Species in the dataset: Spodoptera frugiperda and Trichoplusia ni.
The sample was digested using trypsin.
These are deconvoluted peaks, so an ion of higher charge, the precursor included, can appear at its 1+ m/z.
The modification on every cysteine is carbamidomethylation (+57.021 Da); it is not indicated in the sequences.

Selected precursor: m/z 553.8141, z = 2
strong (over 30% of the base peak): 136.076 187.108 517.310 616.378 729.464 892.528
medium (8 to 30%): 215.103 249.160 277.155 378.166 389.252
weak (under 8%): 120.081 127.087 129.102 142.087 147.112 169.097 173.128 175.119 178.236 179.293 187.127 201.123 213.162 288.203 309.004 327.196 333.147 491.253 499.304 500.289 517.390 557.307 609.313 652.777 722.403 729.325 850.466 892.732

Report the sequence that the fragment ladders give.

Given a precursor m/z of 553.8141 and a charge of 2+, the neutral mass equals 1105.614 Da.

y ladder from the C-terminus, baseline water + proton = 19.018:
y1 175.119: +156.101 = R
y2 288.203: +113.084 = L/I
y3 389.252: +101.049 = T
y4 517.310: +128.058 = Q
y5 616.378: +99.068 = V
y6 729.464: +113.086 = L/I
y7 892.528: +163.064 = Y
What is left from the last y ion to MH+: 214.09 = a gap consistent with D + V

Start at 1.007 (a proton) and follow the b series from the N-terminus:
b2 215.103: +214.096 = a gap consistent with D + V
b3 378.166: +163.063 = Y
b4 491.253: +113.087 = L/I

Sequence with mass gaps: <gap 214.096>YLVQTLR. L is written for L/I.

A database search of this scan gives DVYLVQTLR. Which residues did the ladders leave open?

Gap 214.096 -> DV (214.095)
The whole peptide comes to 1105.613 Da, against 1105.614 measured.

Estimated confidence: near certain, 99%
Assigned peaks:
ion	m/z
y5	616.378
y7	892.528
y6	729.464
a2	187.108
Y immonium	136.076
y4	517.310
b3	378.166
b2	215.103
internal-YL-CO	249.160
internal-YL	277.155
y3	389.252
y1	175.119
y2	288.203
internal-LV	213.162
b4	491.253
y4-H2O	499.304
y4-NH3	500.289